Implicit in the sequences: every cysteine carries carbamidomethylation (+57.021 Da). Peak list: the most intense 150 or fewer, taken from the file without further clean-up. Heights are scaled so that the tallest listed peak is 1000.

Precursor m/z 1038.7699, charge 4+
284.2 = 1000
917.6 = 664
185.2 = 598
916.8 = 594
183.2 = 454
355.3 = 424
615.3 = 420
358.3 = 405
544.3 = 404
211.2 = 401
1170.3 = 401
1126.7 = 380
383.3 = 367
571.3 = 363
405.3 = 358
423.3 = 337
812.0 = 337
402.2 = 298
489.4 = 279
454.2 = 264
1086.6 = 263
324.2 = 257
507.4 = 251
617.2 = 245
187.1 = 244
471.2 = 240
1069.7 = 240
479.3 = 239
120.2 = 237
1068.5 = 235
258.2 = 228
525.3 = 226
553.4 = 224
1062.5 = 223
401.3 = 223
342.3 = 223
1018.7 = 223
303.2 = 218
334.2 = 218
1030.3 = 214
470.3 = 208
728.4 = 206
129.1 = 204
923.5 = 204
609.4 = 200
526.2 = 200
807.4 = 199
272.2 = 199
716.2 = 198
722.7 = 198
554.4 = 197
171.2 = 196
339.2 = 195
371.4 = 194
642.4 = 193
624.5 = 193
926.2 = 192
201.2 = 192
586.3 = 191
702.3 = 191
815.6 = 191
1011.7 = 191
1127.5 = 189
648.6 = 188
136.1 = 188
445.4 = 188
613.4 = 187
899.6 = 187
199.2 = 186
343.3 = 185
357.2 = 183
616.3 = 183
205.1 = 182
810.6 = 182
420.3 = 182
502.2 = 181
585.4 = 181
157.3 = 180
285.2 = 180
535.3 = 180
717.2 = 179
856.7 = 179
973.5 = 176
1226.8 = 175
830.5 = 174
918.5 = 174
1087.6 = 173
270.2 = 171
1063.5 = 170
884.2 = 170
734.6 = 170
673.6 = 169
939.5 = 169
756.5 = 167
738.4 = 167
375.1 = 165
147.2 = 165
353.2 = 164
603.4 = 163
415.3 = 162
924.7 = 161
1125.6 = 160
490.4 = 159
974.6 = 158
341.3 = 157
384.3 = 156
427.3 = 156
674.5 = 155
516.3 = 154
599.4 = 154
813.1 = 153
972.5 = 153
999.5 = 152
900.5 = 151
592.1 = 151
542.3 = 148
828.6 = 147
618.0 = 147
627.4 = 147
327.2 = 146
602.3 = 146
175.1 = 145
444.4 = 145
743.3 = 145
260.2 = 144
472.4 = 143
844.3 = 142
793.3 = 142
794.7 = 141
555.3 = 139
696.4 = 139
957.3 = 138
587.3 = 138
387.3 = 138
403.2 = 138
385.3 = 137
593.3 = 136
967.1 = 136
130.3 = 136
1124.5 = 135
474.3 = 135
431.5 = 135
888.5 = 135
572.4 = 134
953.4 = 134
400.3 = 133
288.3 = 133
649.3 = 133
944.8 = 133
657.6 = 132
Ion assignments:
120.2,imm(F)
129.1,y1-H2O
136.1,imm(Y)
147.2,y1
185.2,b2
260.2,y2
284.2,b3
355.3,a4
383.3,b4
405.3,y3-H2O
423.3,y3
470.3,b5
553.4,b6-H2O
571.3,b6
572.4,b6 13C
586.3,y4
642.4,b7
756.5,b8
812.0,y13²⁺
923.5,y7
999.5,b10
1086.6,b11
1087.6,b11 13C
1125.6,y8
1126.7,y20²⁺
1170.3,y21²⁺
1226.8,y22²⁺
Putative peptide: LAVVSTANQDSPLM(ox)GEAISGASGFPILGLDVW(ox)EHAYYLK [0.60]; alternatively LAVVSTANQDSPLM(ox)GEAISGASGFPILGLDVWEH(ox)AYYLK [0.10]
Localization is not certain.

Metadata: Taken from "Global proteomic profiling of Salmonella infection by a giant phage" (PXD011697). Sample conditions: organism: Salmonella enterica serovar Typhimurium; material: cells; medium: M9CA medium with glucose. The peptides come from proteins digested with trypsin. The instrument in this experiment was Orbitrap Fusion Lumos. Fragment masses are of low resolution, good to about 0.5 m/z.